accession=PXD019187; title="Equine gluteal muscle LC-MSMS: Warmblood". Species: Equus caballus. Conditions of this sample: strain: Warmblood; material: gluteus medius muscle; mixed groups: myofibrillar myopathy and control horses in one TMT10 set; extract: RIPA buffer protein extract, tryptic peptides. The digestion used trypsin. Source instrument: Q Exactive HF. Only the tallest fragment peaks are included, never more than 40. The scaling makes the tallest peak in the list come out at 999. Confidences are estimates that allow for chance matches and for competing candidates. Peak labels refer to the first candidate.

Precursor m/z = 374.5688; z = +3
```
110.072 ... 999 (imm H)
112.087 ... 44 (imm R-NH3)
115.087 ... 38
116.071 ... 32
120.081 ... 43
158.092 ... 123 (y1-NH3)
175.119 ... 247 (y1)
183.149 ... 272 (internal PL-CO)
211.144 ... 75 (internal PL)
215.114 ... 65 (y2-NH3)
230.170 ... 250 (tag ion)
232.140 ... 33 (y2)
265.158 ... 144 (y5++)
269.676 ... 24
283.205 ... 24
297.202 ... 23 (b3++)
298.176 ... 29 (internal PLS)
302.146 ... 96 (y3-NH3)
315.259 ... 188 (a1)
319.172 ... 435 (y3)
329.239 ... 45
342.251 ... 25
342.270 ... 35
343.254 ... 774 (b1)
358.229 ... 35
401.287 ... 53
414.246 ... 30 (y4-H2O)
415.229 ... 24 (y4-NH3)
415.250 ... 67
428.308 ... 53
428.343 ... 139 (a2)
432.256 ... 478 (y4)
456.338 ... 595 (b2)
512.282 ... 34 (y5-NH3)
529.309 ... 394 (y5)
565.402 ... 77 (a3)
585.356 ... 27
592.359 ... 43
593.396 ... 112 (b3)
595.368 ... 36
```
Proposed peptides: {"[+229.1629]-LIHPLSGR": "high"}
Modifications: a TMT 6/10/11-plex tag on the N-terminus
Intensity explained: 91%
Cleavages seen: 7 of 7
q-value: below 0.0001
Organism: Equus caballus